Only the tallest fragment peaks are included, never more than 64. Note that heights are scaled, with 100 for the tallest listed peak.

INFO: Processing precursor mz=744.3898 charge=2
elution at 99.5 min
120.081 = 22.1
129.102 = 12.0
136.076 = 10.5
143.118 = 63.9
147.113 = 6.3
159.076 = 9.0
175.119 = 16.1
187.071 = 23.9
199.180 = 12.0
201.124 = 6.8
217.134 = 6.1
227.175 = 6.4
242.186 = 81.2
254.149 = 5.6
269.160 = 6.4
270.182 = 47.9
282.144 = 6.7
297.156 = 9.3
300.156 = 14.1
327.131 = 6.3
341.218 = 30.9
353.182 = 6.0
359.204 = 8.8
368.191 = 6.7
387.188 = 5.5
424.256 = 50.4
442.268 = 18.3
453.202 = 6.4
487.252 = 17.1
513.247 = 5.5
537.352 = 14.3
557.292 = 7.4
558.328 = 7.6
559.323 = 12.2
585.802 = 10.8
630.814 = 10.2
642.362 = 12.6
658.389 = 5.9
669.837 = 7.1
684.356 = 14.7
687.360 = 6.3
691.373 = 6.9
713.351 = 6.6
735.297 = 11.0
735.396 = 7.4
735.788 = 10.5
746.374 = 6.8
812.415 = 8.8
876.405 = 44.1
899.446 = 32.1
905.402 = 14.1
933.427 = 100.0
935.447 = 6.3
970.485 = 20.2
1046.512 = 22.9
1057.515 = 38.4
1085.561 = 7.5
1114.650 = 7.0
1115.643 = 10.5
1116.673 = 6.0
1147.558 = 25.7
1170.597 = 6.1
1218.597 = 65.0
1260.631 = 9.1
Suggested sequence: [Carbamidomethyl]-IVATIGPATESSER - speculative, 35%
Precursor neutral mass: 1486.765 Da
Peak assignments: 143.118 a1; 175.119 y1; 242.186 a2; 270.182 b2; 341.218 b3; 424.256 b4-H2O; 442.268 b4; 876.405 y8; 933.427 y9; 1046.512 y10; 1147.558 y11; 1218.597 y12

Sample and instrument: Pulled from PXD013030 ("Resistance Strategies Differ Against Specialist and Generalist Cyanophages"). The digesting enzyme was trypsin. Acquired on Q Exactive with HCD.